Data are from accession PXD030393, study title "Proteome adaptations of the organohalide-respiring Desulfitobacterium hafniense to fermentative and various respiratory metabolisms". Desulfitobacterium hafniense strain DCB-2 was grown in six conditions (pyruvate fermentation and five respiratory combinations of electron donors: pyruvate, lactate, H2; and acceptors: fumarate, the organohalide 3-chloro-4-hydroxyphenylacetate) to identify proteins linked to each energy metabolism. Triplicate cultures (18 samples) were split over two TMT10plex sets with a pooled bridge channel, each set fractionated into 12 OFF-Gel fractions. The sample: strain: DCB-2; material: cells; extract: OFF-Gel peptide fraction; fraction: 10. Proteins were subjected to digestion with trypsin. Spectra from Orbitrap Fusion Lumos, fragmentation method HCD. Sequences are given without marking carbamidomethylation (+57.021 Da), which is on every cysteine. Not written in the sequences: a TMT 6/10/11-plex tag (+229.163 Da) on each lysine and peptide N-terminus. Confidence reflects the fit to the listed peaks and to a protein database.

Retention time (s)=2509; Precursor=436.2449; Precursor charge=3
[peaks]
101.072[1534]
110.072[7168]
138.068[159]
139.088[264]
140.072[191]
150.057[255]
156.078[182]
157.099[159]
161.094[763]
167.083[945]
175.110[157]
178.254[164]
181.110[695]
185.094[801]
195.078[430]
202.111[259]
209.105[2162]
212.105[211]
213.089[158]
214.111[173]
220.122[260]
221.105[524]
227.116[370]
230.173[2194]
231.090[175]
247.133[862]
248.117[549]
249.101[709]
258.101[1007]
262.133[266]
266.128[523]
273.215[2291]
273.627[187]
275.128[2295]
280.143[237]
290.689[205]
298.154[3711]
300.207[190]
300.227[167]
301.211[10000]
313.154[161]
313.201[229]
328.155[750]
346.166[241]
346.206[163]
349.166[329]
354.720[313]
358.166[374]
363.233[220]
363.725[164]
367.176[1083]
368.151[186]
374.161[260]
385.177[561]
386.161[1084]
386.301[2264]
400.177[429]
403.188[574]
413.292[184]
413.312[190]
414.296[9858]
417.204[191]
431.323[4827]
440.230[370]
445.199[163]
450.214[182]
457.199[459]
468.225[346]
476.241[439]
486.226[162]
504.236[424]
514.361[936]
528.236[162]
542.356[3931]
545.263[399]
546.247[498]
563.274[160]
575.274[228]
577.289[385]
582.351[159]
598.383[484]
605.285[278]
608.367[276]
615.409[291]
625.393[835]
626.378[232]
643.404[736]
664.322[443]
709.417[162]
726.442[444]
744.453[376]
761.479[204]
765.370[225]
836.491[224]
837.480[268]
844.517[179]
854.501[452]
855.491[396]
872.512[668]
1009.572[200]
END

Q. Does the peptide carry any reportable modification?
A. No.

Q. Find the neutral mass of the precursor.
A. 1305.713 Da, i.e. (m/z − 1.00728) × 3.

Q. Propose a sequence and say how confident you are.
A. ALQTTQHHAA [0.99]

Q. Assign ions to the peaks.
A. b1 = 301.21; b2 = 414.30; imm H = 110.07; b3 = 542.36; y3 = 298.15; int HH = 275.13; a1 = 273.22; a2 = 386.30; tag ion = 230.17; int HA = 209.11; imm Q = 101.07; int TQH = 367.18; a3 = 514.36; int HH-CO = 247.13; b4-H2O = 625.39; y2 = 161.09; b4 = 643.40; int HA-CO = 181.11; b6 = 872.51; int QHH = 403.19; int QH = 266.13; y5-NH3 = 546.25; b6-H2O = 854.50; b5-H2O = 726.44; y6 = 664.32; int TQHH = 504.24; b6-NH3 = 855.49; b5 = 744.45; int TTQH = 468.23; int TQH-H2O = 349.17; a4 = 615.41; int HHA = 346.17; y3-H2O = 280.14; b4-NH3 = 626.38; y7 = 765.37; b7 = 1009.57; y4-H2O = 417.20; y5-NH3++ = 273.63; a6 = 844.52; y5 = 563.27

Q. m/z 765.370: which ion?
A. The ion y7 gives the peak at m/z 765.370; it corresponds to the last 7 residues (TTQHHAA), charge 1+.

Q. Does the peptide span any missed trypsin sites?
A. None were missed.

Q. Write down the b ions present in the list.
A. b1, b2, b3, b4, b5, b6 and b7.